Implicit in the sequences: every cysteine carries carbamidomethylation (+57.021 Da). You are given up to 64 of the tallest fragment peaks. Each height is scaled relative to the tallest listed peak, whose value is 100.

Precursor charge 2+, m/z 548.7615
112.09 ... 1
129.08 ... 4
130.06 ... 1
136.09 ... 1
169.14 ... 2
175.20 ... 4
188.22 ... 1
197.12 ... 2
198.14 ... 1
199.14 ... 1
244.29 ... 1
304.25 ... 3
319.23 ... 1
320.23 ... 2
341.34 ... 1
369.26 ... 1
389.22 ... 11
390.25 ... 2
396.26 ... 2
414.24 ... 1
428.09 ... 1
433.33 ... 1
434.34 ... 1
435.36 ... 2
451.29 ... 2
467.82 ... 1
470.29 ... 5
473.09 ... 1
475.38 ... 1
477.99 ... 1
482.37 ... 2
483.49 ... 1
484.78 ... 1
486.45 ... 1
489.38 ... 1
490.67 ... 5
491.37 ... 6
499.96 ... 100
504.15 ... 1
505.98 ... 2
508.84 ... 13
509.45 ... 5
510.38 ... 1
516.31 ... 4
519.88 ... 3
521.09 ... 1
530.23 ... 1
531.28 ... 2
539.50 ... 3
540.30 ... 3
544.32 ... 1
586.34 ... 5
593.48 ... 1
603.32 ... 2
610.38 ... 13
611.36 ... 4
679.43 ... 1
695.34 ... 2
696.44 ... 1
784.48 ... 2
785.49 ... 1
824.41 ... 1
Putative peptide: SSTLTS[Phospho]HKR
Estimated confidence: tentative
Other candidates: S[Phospho]STLTSHKR, speculative
The site of the modification is ambiguous.
Matched peaks, taking the likeliest candidate: 304.25 y4++, 389.22 b4, 390.25 b4 iso1, 499.96 parent-H3PO4++, 509.45 y4-H3PO4, 510.38 y4-H3PO4 iso1, 610.38 y5-H3PO4, 611.36 y5-H3PO4 iso1

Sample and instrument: The material is from Homo sapiens. The sample: material: fresh frozen brain tissue; clinical group: normal brain. Tandem mass spectra were obtained on Orbitrap Fusion Lumos. Fragments were measured at unit resolution, so match them within 0.5 m/z.